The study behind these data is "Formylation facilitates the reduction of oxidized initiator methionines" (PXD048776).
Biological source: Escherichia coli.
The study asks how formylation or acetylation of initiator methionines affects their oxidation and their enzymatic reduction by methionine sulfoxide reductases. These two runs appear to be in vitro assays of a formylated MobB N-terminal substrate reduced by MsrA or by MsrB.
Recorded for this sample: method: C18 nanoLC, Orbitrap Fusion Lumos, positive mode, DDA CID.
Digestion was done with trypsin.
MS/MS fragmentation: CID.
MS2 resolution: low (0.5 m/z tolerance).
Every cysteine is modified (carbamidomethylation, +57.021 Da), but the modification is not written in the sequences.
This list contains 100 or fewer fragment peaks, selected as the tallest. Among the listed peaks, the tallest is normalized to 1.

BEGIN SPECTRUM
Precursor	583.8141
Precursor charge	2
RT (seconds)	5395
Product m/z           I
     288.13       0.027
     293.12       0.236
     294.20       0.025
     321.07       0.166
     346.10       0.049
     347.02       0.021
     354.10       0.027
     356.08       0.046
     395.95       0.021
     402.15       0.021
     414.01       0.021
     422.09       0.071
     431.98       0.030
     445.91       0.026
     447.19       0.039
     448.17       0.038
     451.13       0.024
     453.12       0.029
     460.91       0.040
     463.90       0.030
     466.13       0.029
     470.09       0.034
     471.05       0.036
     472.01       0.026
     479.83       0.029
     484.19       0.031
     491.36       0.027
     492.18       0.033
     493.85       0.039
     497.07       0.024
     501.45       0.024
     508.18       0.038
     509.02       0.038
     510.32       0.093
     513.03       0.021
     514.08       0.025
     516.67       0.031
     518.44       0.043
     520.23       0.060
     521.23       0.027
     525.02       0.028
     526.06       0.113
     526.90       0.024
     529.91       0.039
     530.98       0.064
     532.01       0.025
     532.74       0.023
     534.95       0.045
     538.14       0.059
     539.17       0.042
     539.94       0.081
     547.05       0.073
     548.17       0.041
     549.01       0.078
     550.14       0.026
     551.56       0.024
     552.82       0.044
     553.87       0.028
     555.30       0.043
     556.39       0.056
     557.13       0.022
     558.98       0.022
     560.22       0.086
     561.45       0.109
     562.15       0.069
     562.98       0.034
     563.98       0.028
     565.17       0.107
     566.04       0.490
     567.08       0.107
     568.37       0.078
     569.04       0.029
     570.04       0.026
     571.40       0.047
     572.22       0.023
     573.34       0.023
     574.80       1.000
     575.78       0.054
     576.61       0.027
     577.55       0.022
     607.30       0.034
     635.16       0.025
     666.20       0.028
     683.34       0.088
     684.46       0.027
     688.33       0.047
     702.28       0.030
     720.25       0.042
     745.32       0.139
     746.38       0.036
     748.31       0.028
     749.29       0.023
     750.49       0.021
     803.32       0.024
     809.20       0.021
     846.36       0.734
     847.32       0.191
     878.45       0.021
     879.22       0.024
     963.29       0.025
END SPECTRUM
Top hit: (+26)-FFTGQITAAGK
Confidence: 0.80
Not ruled out: -
Observed mass: 1165.614 Da
What each peak is: 346.10: y4+ | 447.19: y5+ +T | 560.22: y6+ +I | 688.33: y7+ +Q | 745.32: y8+ +G | 846.36: y9+ +T | 321.07: b2+ +(+26)-FF | 422.09: b3+ +T | 607.30: b5+ +GQ | 720.25: b6+ +I | 702.28: b6-H2O+ | 803.32: b7-H2O+ | 293.12: a2+ | 451.13: a4+ | 574.80: precursor-H2O++ | 746.38: y8+ isotope | 847.32: y9+ isotope